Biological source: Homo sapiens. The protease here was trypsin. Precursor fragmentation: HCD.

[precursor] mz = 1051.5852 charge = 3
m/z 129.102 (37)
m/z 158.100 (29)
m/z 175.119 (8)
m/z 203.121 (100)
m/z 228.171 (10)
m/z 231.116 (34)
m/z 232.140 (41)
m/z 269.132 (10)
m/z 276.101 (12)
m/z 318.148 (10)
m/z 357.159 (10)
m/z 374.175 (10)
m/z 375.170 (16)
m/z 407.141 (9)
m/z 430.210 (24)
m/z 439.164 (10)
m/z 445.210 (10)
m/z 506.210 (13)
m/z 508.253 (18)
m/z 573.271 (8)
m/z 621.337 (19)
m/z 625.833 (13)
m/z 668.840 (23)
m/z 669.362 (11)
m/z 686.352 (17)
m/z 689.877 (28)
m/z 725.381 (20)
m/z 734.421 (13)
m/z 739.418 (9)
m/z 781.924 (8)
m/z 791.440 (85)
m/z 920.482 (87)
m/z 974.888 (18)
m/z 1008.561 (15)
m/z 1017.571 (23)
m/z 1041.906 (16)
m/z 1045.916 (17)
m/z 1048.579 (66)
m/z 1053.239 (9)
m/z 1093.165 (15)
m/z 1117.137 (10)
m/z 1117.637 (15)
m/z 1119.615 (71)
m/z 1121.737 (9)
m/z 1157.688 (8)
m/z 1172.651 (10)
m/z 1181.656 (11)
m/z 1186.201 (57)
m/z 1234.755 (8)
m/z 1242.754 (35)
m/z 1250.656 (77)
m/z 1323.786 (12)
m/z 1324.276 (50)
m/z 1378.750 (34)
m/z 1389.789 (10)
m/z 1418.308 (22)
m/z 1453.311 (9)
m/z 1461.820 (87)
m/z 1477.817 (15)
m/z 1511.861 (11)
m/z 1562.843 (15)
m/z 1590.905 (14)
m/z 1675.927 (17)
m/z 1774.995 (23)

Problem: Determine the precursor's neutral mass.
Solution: Result 3151.734 Da; calc: (m/z − 1.00728) × 3.

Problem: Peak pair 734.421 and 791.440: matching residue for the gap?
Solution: Gap: 57.019 | Match: glycine (G) | Residue mass: 57.021

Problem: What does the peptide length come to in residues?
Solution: Residues: 28.

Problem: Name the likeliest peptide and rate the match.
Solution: MVSGMYLGELVRLILVKMAKEGLLFEGR
Reliability: near certain, 99%
Alternatives: none in contention

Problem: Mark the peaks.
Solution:
203.121,a2
920.482,y8
1461.820,y26^2+
791.440,y7
1250.656,y11
1119.615,y10
1048.579,y9
1186.201,y21^2+
1324.276,y23^2+
232.140,y2
1378.750,y12
231.116,b2
689.877,y12^2+
1017.571,b18^2+
668.840,b12^2+
1774.995,b16
1418.308,y25^2+
725.381,b13^2+
621.337,y5
974.888,y26^3+
508.253,y4
1045.916,prec-17^3+
1675.927,b15
375.170,b4
1117.637,b20^2+ M+1
1477.817,y13
1093.165,y19^2+
1008.561,b18-18^2+
1562.843,b14
1590.905,y14
625.833,y11^2+
734.421,y6
506.210,b5
276.101,internal-SGM
1181.656,b21^2+
1172.651,b21-18^2+
357.159,b4-18
1117.137,b20^2+
439.164,internal-SGMY
318.148,b3
1389.789,y24^2+
228.171,internal-VK
739.418,y13^2+
1453.311,y26-17^2+
781.924,b14^2+
175.119,y1
1157.688,y20^2+